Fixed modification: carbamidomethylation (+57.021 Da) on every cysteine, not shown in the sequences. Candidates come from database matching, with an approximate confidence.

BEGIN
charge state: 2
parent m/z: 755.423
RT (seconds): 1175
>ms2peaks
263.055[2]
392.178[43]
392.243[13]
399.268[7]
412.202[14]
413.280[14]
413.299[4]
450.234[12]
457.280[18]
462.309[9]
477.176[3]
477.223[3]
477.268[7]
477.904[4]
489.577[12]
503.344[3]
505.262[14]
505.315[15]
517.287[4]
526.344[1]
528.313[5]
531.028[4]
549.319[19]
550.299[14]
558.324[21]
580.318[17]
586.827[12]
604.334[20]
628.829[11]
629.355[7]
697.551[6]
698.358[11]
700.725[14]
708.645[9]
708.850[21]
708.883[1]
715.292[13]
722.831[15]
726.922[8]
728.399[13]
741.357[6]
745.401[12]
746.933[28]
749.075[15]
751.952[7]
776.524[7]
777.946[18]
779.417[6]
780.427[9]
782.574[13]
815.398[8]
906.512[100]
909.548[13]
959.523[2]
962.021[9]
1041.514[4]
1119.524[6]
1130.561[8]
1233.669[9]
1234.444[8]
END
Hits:
  YIDLVPLFVAMTK (0.90)
Modified residues: none | Calculated monoisotopic mass: 1508.8313 Da | Share of listed intensity explained: 31% | Bond coverage: 5 of 12 | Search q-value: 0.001 | Precursor neutral mass: 1508.831 Da | Order not shown by the fragments: Y1-I2, P6-V9, A10-K13
Peak annotations: 450.234 [y4], 906.512 [y8], 1233.669 [y11], 392.178 [b3], 505.262 [b4], 604.334 [b5], 477.268 [a4], 457.280 [internal VPLF], 528.313 [internal PLFVA]

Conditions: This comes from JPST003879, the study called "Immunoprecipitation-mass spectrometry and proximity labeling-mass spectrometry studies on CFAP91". Biological source: Mus musculus. The sample: method: nanoLC-MS/MS, timsTOF Pro. Digestion of the proteins employed trypsin.